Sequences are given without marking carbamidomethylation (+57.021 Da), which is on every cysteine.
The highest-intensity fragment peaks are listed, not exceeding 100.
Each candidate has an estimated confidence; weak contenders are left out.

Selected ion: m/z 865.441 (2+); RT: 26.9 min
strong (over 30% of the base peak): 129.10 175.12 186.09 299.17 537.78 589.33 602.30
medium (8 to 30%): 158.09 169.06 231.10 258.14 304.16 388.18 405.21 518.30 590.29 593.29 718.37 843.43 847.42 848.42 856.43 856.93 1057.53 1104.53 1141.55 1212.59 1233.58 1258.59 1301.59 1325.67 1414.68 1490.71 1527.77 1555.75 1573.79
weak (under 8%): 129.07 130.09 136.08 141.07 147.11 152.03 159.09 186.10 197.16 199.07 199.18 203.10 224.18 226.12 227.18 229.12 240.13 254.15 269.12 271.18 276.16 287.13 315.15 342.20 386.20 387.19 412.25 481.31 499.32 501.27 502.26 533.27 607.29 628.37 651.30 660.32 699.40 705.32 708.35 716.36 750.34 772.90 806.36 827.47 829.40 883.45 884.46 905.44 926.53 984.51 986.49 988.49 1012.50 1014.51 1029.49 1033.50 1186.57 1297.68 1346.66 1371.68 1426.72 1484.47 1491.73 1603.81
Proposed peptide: GQILDEAREEALTER (confident, 99%)
PTMs: none | Calculated mass: 1728.8642 Da | Cleavages seen: 13 of 14 | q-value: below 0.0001 | Source protein: ATP synthase subunit b (atpF, B6EHU1) | Taxon: Aliivibrio salmonicida | Measured neutral mass: 1728.867 Da
Annotation:
- 158.09: a2
- 169.06: b2-NH3
- 175.12: y1
- 186.09: b2
- 199.18: internal IL-CO
- 203.10: internal TE-CO
- 227.18: internal IL
- 229.12: internal LD
- 231.10: internal TE
- 271.18: a3
- 287.13: y2-NH3
- 299.17: b3
- 304.16: y2
- 342.20: internal ILD
- 388.18: y3-NH3
- 405.21: y3
- 412.25: b4
- 501.27: y4-NH3
- 502.26: y8++
- 518.30: y4
- 537.78: y9++
- 589.33: y5
- 593.29: y10-H2O++
- 602.30: y10++
- 651.30: y11-NH3++
- 716.36: y12++
- 718.37: y6
- 772.90: y13++
- 829.40: y7-H2O
- 847.42: y7
- 856.43: p-H2O++
- 856.93: p-NH3++
- 984.51: a9
- 986.49: y8-NH3
- 1012.50: b9
- 1057.53: y9-NH3
- 1141.55: b10
- 1186.57: y10-NH3
- 1212.59: b11
- 1297.68: a12
- 1301.59: y11-NH3
- 1325.67: b12
- 1414.68: y12-NH3
- 1426.72: b13
- 1527.77: y13-NH3
- 1555.75: b14

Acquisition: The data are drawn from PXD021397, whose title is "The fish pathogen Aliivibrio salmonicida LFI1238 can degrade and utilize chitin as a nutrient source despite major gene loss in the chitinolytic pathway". Source species: Aliivibrio salmonicida LFI1238. The sample: strain: LFI1238; medium: minimal medium with 1% beta-chitin as sole carbon source; time: mid-exponential phase. The proteins had been digested by trypsin. The spectra come from Q Exactive, and fragmentation was by HCD.